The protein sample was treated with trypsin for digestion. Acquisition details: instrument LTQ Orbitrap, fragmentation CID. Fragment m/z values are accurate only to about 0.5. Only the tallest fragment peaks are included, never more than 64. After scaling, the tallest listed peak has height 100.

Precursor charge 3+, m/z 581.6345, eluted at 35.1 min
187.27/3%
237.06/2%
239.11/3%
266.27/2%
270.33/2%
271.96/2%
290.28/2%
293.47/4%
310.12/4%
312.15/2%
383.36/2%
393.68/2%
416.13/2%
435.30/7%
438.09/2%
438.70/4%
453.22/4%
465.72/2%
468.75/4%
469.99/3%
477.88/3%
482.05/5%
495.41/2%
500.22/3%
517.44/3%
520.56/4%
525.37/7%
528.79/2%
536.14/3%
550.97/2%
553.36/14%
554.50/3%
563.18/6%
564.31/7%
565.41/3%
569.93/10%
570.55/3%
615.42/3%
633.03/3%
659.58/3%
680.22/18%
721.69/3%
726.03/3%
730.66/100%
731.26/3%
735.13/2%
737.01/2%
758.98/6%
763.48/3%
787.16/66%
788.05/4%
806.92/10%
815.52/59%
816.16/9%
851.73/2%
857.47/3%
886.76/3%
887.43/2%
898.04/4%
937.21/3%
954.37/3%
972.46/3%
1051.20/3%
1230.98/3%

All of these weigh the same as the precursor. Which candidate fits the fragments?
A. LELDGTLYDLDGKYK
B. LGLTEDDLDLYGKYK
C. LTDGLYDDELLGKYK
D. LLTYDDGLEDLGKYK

Final answer: B, LGLTEDDLDLYGKYK.

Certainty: 99%
Matched peaks:
310.12 → y2
500.22 → y8 2+
615.42 → y10 2+
680.22 → y11 2+
730.66 → y12 2+
787.16 → y13 2+
815.52 → y14 2+
857.47 → b8
972.46 → b9